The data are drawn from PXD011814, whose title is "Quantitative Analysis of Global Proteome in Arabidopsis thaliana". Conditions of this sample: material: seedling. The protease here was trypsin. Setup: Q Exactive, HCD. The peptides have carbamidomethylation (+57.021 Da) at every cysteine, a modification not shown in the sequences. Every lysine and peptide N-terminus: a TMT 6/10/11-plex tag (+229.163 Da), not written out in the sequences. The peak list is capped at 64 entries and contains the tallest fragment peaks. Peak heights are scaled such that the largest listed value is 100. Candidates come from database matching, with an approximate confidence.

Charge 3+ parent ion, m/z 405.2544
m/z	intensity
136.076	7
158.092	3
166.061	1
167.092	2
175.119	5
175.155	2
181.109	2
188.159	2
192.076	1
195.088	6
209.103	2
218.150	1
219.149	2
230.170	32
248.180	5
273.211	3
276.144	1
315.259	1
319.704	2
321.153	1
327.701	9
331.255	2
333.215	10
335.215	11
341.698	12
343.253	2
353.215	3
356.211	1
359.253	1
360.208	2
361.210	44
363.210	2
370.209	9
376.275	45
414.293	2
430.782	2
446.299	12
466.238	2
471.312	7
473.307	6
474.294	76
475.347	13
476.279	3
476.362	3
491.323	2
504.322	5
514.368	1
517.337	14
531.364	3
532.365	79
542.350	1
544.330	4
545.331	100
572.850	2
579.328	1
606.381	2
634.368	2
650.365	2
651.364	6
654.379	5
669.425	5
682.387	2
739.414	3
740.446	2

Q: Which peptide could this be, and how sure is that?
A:
  MLAHGVK (prob. 0.99)

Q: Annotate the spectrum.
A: 167.092 (int. HG-CO); 181.109 (int. AH-CO); 195.088 (int. HG); 209.103 (int. AH); 230.170 (tag ion); 333.215 (a1); 335.215 (y4++); 341.698 (b4++); 361.210 (b1); 370.209 (b5++); 376.275 (y1); 446.299 (a2); 474.294 (b2); 475.347 (y2); 517.337 (a3); 532.365 (y3); 545.331 (b3); 669.425 (y4); 682.387 (b4); 739.414 (b5)

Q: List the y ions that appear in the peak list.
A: y1, y2, y3 and y4.

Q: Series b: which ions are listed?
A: b1, b2, b3, b4 and b5.

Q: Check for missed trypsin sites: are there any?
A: No.

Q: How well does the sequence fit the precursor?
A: The m/z should be 405.2546 in theory, so the error is -0.4 ppm.